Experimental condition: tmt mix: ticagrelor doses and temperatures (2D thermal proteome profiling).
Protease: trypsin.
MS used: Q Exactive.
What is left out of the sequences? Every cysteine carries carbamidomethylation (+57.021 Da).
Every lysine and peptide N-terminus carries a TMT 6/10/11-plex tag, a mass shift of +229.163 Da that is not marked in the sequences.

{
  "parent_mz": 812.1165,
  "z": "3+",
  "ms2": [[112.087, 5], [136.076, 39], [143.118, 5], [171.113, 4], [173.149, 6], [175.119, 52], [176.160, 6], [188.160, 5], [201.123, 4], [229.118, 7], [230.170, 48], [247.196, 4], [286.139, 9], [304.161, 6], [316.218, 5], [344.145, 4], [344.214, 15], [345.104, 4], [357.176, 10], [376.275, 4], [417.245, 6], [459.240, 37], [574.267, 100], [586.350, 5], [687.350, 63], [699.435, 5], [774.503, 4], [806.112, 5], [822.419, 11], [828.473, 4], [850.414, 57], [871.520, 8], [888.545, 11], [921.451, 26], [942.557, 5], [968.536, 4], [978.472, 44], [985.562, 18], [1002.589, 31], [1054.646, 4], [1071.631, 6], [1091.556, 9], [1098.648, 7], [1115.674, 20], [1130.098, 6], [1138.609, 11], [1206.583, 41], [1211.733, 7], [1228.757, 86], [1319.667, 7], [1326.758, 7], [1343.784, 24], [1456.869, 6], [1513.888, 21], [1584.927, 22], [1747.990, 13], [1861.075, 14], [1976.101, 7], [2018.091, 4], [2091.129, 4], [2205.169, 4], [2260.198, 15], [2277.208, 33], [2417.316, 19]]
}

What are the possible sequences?
1. NDDLYAGIDLINNKLER, 0.99

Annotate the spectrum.
112.087: imm(R-NH3)
136.076: imm(Y)
143.118: internal GI-CO
171.113: internal GI
175.119: y1
201.123: internal DL-CO
229.118: internal DL
230.170: cleaved tag
286.139: internal GID
304.161: y2
316.218: a1
344.145: internal DDL
344.214: b1
357.176: internal AGID
417.245: y3
459.240: b2
574.267: b3
586.350: internal NNK
687.350: b4
699.435: internal INNK
774.503: y4
806.112: prec-H2O(3+)
822.419: a5
850.414: b5
871.520: y5-NH3
888.545: y5
921.451: b6
978.472: b7
985.562: y6-NH3
1002.589: y6
1091.556: b8
1098.648: y7-NH3
1115.674: y7
1206.583: b9
1211.733: y8-NH3
1228.757: y8
1319.667: b10
1326.758: y9-NH3
1343.784: y9
1456.869: y10
1513.888: y11
1584.927: y12
1747.990: y13
1861.075: y14
1976.101: y15
2018.091: b14
2091.129: y16

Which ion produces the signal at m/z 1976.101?
m/z 1976.101 is identified as y15, representing the last 15 residues (DLYAGIDLINNKLER), charge 1+.

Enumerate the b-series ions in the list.
b1, b2, b3, b4, b5, b6, b7, b8, b9, b10 and b14.

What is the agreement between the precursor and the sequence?
Calc. m/z 812.1163, error +0.3 ppm.

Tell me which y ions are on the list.
y1, y2, y3, y4, y5, y6, y7, y8, y9, y10, y11, y12, y13, y14, y15 and y16.